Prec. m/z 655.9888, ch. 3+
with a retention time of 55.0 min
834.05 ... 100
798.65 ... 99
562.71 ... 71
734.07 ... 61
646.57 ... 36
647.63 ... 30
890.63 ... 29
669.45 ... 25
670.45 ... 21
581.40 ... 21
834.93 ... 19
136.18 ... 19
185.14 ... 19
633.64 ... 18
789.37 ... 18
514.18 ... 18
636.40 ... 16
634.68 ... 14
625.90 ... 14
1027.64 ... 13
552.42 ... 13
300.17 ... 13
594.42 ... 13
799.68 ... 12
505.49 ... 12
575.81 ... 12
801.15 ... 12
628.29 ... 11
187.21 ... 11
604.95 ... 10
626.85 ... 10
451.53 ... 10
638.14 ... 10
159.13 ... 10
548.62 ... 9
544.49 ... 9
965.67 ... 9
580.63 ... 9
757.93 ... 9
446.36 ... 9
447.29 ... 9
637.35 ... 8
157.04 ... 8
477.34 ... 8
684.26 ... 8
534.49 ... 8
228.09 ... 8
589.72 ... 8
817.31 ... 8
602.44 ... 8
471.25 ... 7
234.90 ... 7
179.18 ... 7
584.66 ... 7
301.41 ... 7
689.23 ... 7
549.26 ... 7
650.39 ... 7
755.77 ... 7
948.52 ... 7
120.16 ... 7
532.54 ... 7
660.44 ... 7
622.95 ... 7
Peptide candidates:
* ADLAEESFLVREEGSGTR | very strong
Chemical formula: C82H132N24O32
Mass error: +0.3 ppm
Backbone bonds with an ion: 10 of 17
Order not shown by the fragments: A1-D2, L9-V10, R11-E13, G14-S15, G16-R18
Peak identities:
834.05 ... 100 <y15^2+>
798.65 ... 99 <y14^2+>
562.71 ... 71 <unassigned>
734.07 ... 61 <y13^2+>
646.57 ... 36 <unassigned>
647.63 ... 30 <unassigned>
890.63 ... 29 <y16^2+>
669.45 ... 25 <y12^2+>
670.45 ... 21 <unassigned>
581.40 ... 21 <unassigned>
834.93 ... 19 <unassigned>
136.18 ... 19 <unassigned>
185.14 ... 19 <unassigned>
633.64 ... 18 <unassigned>
789.37 ... 18 <unassigned>
514.18 ... 18 <unassigned>
636.40 ... 16 <unassigned>
634.68 ... 14 <unassigned>
625.90 ... 14 <y11^2+>
1027.64 ... 13 <unassigned>
552.42 ... 13 <y10^2+>
300.17 ... 13 <b3>
594.42 ... 13 <unassigned>
799.68 ... 12 <unassigned>
505.49 ... 12 <unassigned>
575.81 ... 12 <unassigned>
801.15 ... 12 <unassigned>
628.29 ... 11 <unassigned>
187.21 ... 11 <b2>
604.95 ... 10 <unassigned>
626.85 ... 10 <unassigned>
451.53 ... 10 <unassigned>
638.14 ... 10 <unassigned>
159.13 ... 10 <a2>
548.62 ... 9 <unassigned>
544.49 ... 9 <unassigned>
965.67 ... 9 <unassigned>
580.63 ... 9 <unassigned>
757.93 ... 9 <unassigned>
446.36 ... 9 <y8^2+>
447.29 ... 9 <unassigned>
637.35 ... 8 <unassigned>
157.04 ... 8 <y1-H2O>
477.34 ... 8 <y5>
684.26 ... 8 <unassigned>
534.49 ... 8 <unassigned>
228.09 ... 8 <unassigned>
589.72 ... 8 <unassigned>
817.31 ... 8 <b15^2+>
602.44 ... 8 <unassigned>
471.25 ... 7 <unassigned>
234.90 ... 7 <unassigned>
179.18 ... 7 <unassigned>
584.66 ... 7 <unassigned>
301.41 ... 7 <unassigned>
689.23 ... 7 <unassigned>
549.26 ... 7 <unassigned>
650.39 ... 7 <unassigned>
755.77 ... 7 <unassigned>
948.52 ... 7 <unassigned>
120.16 ... 7 <immonium F>
532.54 ... 7 <unassigned>
660.44 ... 7 <y12-H2O^2+>
622.95 ... 7 <unassigned>

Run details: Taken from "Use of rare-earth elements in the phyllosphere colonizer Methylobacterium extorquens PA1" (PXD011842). Taxonomy: Methylorubrum extorquens PA1. The sample: strain: PA1; material: bacterial cells; setting: in planta (Arabidopsis thaliana phyllosphere). Enzyme used for proteolysis: trypsin. Fragment spectra were generated by HCD and measured on Orbitrap Fusion. Fragment m/z values are accurate only to about 0.5.